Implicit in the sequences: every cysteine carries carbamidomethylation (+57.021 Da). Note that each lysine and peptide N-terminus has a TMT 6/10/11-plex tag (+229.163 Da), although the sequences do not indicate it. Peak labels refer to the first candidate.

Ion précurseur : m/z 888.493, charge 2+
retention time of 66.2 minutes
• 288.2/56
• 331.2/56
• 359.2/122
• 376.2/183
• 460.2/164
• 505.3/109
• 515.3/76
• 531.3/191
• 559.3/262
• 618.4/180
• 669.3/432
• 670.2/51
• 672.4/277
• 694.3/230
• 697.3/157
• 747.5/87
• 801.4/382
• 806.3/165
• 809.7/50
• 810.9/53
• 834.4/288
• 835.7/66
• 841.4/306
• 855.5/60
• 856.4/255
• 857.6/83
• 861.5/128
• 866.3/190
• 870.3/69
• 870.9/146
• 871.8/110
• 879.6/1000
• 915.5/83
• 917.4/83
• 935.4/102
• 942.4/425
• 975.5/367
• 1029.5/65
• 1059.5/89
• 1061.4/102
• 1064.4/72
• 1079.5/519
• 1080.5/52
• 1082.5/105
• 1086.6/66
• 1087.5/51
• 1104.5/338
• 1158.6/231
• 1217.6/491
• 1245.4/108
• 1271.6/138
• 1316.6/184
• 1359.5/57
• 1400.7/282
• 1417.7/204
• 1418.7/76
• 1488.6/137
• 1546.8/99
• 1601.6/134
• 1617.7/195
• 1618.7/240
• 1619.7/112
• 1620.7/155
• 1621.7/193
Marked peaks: 376.2 y1+ +K, 505.3 y2+ +E, 618.4 y3+ +L, 747.5 y4+ +E, 861.5 y5+ +N, 975.5 y6+ +N, 1104.5 y7+ +E, 1217.6 y8+ +L, 1316.6 y9+ +V, 1417.7 y10+ +T, 359.2 b1+ +E, 460.2 b2+ +T, 559.3 b3+ +V, 672.4 b4+ +L, 801.4 b5+ +E, 915.5 b6+ +N, 1029.5 b7+ +N, 1158.6 b8+ +E, 1271.6 b9+ +L, 1400.7 b10+ +E, 1086.6 y7-H2O+, 331.2 a1+, 531.3 a3+, 879.6 parent-H2O++, 1418.7 y10+ isotope
Proposed sequence: ETVLENNELEK
Match probability: 0.99
From protein: E3 ubiquitin-protein ligase listerin (LTN1, O94822)
Position in protein: 1015-1025
Organism: Homo sapiens
Observed mass: 1774.971 Da

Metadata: Material from Homo sapiens was analysed. Sample conditions: run type: fraction series; strain: Jurkat; material: cells; health: T-cell acute lymphoblastic leukemia cell line; time: 4 hours; tmt channels: vehicle (DMSO) x3, ALV1 1 µM, ALV2 1 µM; fraction: 6. Peptides were produced with trypsin as the protease. Measured on Orbitrap Fusion Lumos (CID). The fragment scans are low resolution (about ±0.5 m/z).